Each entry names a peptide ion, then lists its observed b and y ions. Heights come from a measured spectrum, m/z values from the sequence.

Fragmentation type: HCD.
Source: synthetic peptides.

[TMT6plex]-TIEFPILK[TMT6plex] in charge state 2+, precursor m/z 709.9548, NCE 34
1088.692  9 y7
1043.634  8 b7
975.608  14 y6
930.550  10 b6
846.565  28 y5
817.466  4 b5
720.413  63 b4
699.497  100 y4
602.444  5 y3
573.345  70 b3
489.360  25 y2
444.302  30 b2
423.786  1 y5 2+
376.276  46 y1
350.252  2 y4 2+
331.218  41 b1

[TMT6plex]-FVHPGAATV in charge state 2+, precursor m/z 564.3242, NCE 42
838.477  1 b6
767.440  1 b5
613.366  71 b3
515.282  4 y6
476.307  98 b2
455.261  5 b7 2+
419.742  33 b6 2+
384.224  100 b5 2+
377.239  72 b1
355.713  13 b4 2+
219.134  14 y2
118.086  3 y1
110.071  33 imm H

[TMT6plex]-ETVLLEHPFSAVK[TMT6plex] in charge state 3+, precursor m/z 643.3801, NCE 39
1051.599  9 b7
1014.593  2 y7
914.540  100 b6
877.534  85 y6
785.497  66 b5
780.482  44 y5
727.398  1 b11 2+
691.880  3 b10 2+
672.413  92 b4
648.363  5 b9 2+
633.413  88 y4
574.829  4 b8 2+
559.329  51 b3
546.381  31 y3
526.303  31 b7 2+
507.800  4 y7 2+
475.344  35 y2
460.260  17 b2
439.271  11 y6 2+
376.276  54 y1
359.213  11 b1

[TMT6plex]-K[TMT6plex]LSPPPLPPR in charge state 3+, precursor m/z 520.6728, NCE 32
1191.786  2 b7
973.583  6 y9
860.499  12 y8
787.544  21 b3
773.467  46 y7
700.512  5 b2
693.450  3 b9 2+
676.414  28 y6
644.923  2 b8 2+
596.397  44 b7 2+
587.428  4 b1
579.361  23 y5
539.855  2 b6 2+
491.328  9 b5 2+
482.309  3 y4
442.802  8 b4 2+
394.276  100 b3 2+
387.237  24 y7 2+
369.224  11 y3
350.760  21 b2 2+
338.711  15 y6 2+
294.218  13 b1 2+
290.184  3 y5 2+
272.172  3 y2
175.119  13 y1

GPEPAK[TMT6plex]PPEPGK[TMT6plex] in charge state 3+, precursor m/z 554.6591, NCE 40
853.498  43 y6
809.472  7 b6
756.445  25 y5
754.448  1 y10 2+
689.927  15 y9 2+
659.393  9 y4
641.400  11 y8 2+
605.882  9 y7 2+
566.814  1 b9 2+
530.350  100 y3
433.297  14 y2
427.253  22 y6 2+
405.240  4 b6 2+
381.177  3 b4
378.726  3 y5 2+
376.276  21 y1
284.124  13 b3
265.679  14 y3 2+
155.081  41 b2

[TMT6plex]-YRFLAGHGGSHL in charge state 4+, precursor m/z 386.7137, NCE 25
848.437  7 y9
735.353  2 y8
638.343  29 b10 2+
594.827  18 b9 2+
566.317  4 b8 2+
537.806  7 b7 2+
471.584  9 b11 3+
470.236  32 y5
469.276  100 b6 2+
440.766  5 b5 2+
425.898  8 b10 3+
424.722  59 y9 2+
413.214  5 y4
396.887  6 b9 3+
393.234  2 b1
377.880  4 b8 3+
368.180  10 y8 2+
358.873  22 b7 3+
356.193  21 y3
348.705  2 b3 2+
304.151  6 y6 2+
275.171  6 b2 2+
269.161  7 y2
222.110  3 y7 3+
132.102  19 y1